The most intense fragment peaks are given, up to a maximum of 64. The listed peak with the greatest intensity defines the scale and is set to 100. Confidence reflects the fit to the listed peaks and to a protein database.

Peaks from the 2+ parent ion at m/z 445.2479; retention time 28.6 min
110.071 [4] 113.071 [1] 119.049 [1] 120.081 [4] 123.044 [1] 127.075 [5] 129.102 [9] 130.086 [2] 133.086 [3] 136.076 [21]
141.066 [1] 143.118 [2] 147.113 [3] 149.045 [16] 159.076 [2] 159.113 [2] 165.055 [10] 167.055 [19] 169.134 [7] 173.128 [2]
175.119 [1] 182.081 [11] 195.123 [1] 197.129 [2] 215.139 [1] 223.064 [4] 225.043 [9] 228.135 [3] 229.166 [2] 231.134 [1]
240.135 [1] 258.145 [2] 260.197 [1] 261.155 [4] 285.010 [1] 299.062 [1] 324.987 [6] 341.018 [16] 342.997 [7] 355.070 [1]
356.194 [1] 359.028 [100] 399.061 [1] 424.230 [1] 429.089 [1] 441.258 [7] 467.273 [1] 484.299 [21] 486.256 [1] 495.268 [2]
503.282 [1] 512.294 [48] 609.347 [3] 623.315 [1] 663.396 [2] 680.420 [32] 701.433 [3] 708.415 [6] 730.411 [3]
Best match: RVGAGAPVY, almost certain, 99%
Modifications: none
Chemical formula: C40H64N12O11
Monoisotopic mass: 888.4818 Da
Error: -0.6 ppm
Explained intensity: 36%
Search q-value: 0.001
Order taken from the database: R1-G5
Fragment assignments:
110.071 [4] [?] 113.071 [1] [?] 119.049 [1] [?] 120.081 [4] [?] 123.044 [1] [?] 127.075 [5] [?] 129.102 [9] [?] 130.086 [2] [?] 133.086 [3] [?] 136.076 [21] [imm Y]
141.066 [1] [?] 143.118 [2] [?] 147.113 [3] [?] 149.045 [16] [?] 159.076 [2] [?] 159.113 [2] [?] 165.055 [10] [?] 167.055 [19] [?] 169.134 [7] [?] 173.128 [2] [?]
175.119 [1] [?] 182.081 [11] [y1] 195.123 [1] [?] 197.129 [2] [?] 215.139 [1] [?] 223.064 [4] [?] 225.043 [9] [?] 228.135 [3] [internal VGA] 229.166 [2] [?] 231.134 [1] [?]
240.135 [1] [?] 258.145 [2] [?] 260.197 [1] [?] 261.155 [4] [?] 285.010 [1] [?] 299.062 [1] [?] 324.987 [6] [?] 341.018 [16] [?] 342.997 [7] [?] 355.070 [1] [?]
356.194 [1] [?] 359.028 [100] [?] 399.061 [1] [?] 424.230 [1] [b5-NH3] 429.089 [1] [?] 441.258 [7] [b5] 467.273 [1] [?] 484.299 [21] [a6] 486.256 [1] [?] 495.268 [2] [b6-NH3]
503.282 [1] [?] 512.294 [48] [b6] 609.347 [3] [b7] 623.315 [1] [?] 663.396 [2] [?] 680.420 [32] [a8] 701.433 [3] [?] 708.415 [6] [b8] 730.411 [3] [?]

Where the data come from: The sample under study is from Homo sapiens. Conditions of this sample: material: lung tumor tissue; clinical group: non-small cell lung carcinoma; extract: MHC class I immunoprecipitation (W6/32), eluted peptides. Proteolytic digestion was not part of the sample preparation. These spectra were measured on orbitrap.